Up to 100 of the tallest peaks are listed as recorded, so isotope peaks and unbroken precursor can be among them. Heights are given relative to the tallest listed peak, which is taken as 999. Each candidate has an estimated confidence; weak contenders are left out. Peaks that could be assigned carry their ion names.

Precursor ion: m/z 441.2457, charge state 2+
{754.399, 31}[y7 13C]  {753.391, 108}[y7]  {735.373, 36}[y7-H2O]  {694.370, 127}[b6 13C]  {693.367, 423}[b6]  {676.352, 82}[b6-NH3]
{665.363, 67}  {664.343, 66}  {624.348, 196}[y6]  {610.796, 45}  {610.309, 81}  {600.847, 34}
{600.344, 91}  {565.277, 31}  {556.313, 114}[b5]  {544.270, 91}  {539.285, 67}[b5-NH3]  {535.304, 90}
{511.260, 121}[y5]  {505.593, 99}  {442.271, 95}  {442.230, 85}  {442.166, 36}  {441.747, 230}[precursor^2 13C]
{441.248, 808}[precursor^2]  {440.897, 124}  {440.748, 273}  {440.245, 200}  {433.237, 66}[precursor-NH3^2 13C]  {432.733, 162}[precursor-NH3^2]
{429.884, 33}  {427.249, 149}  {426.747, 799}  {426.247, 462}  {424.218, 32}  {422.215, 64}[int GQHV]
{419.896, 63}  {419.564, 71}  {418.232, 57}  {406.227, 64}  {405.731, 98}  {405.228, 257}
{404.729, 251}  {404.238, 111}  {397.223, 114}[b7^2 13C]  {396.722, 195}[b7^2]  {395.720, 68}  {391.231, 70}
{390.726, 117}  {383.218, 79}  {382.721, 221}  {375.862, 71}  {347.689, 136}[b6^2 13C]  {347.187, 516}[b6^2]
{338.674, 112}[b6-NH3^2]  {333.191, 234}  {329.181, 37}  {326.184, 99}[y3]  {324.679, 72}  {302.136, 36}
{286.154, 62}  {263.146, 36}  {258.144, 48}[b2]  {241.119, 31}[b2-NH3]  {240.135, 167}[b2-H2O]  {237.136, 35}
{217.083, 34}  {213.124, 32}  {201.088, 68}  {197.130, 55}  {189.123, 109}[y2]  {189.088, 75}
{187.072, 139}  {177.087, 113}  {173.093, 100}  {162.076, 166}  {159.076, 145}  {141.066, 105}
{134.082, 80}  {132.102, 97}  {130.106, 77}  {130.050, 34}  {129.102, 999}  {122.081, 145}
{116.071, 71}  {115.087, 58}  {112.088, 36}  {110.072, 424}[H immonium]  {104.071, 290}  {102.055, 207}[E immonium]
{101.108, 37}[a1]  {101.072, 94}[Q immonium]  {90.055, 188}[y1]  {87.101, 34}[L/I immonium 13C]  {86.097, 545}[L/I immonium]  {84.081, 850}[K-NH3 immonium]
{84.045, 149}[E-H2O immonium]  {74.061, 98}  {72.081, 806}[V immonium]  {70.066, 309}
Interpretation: KEIGQHVA
Certainty: almost certain, 99%
Mods: none
Calculated monoisotopic mass: 880.4767 Da
Error: +0.2 ppm
Explained intensity: 47%
Bonds covered: 6 of 7
Precursor neutral mass: 880.477 Da

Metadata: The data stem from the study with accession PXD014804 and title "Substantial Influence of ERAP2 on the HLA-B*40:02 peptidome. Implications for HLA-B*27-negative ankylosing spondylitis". The material is from Homo sapiens. The sample: strain: HMy2.C1R transfected with HLA-B*40:02; material: B lymphoblastoid cells; extract: HLA class I-bound peptides (W6/32 immunoaffinity, acid elution). Protease treatment was omitted before the peptides were measured. Mass spectrometer Q Exactive, fragmentation HCD.